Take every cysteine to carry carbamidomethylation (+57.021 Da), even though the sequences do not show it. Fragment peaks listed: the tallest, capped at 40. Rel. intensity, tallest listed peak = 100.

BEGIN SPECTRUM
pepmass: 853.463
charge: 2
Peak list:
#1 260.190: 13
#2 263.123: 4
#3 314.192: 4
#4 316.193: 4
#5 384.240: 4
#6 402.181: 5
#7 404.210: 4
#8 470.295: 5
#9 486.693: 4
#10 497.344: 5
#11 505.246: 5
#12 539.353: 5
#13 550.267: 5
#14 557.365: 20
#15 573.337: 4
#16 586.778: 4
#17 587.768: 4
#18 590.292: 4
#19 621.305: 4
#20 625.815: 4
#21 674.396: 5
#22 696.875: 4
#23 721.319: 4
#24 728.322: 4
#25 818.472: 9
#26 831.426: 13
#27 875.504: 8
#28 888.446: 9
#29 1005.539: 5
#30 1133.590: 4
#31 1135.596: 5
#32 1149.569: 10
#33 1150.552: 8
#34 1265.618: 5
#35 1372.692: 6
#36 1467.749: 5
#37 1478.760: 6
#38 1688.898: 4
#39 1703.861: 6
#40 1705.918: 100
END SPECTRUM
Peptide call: KVTLMEEGFNPTVIK
Estimated probability: 90%
PTMs: none
Molecular formula: C77H128N18O23S
Share of listed intensity explained: 57%
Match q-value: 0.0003
Protein match: Long-chain fatty acid transport protein 2 (Slc27a2, O35488)
Protein positions: 575-589
Protein's organism: Mus musculus
Residues whose order the peaks leave open: K1-V2, T3-M5, F9-N10, P11-K15
Fragment ions:
y5 557.365
y7 +FN 818.472
y8 +G 875.504
y10 +EE 1133.590
y13 +TLM 1478.760
b5 573.337
b7 +EE 831.426
b8 +G 888.446
b10 +FN 1149.569
y5-H2O 539.353
precursor 1705.918

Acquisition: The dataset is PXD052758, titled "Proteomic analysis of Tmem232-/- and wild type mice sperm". The sample under study is from Mus musculus. The sample: material: sperm from caudal epididymis; time: 8 weeks old; multiplexed genotypes: Tmem232 knockout and wild type. Peptides were produced with trypsin as the protease. Spectra were acquired on timsTOF Pro. Note that fragments of known charge are reported as if singly charged.